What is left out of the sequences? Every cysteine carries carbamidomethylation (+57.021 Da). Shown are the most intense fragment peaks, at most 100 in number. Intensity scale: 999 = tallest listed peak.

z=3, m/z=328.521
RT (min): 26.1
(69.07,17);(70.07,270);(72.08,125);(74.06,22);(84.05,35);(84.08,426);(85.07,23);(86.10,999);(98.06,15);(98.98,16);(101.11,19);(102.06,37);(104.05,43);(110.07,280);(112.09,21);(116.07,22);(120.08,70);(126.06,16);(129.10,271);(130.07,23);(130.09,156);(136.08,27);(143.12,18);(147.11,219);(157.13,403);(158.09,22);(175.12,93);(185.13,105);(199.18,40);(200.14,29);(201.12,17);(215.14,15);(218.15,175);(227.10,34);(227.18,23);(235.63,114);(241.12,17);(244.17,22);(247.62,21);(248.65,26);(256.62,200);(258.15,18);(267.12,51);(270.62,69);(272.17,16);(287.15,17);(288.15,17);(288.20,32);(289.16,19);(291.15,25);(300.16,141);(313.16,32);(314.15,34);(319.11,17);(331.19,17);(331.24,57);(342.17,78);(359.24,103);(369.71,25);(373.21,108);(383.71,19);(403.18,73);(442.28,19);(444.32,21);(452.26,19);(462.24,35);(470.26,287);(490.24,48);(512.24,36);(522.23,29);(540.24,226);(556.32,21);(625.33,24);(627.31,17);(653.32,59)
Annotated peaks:
- 147.11: y1
- 74.06: y1++
- 218.15: y2
- 331.24: y3
- 444.32: y4
- 288.15: b2
- 403.18: b3
- 540.24: b4
- 270.62: b4++
- 653.32: b5
- 383.71: b6++
- 129.10: y1-H2O
- 130.09: y1-NH3
- 200.14: y2-H2O
- 201.12: y2-NH3
- 522.23: b4-H2O
- 512.24: a4
- 625.33: a5
- 84.08: K-NH3 immonium
- 86.10: L/I immonium
- 101.11: K immonium
- 104.05: M immonium
- 110.07: H immonium
- 112.09: R-NH3 immonium
Candidate: MRDHLIAK, probability 99%
PTMs: none
Molecular formula: C42H74N14O11S
Monoisotopic mass: 982.5382 Da
Bonds covered: 6 of 7
Protein match: Signal recognition particle receptor subunit alpha (Srpra, Q9DBG7)
Location: 343-350
Taxon: Mus musculus
Stretches of unproven order: M1-R2

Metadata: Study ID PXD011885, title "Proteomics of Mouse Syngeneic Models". Sample: Mus musculus. Peptides were produced with trypsin as the protease. Which instrument and fragmentation? Q Exactive and HCD.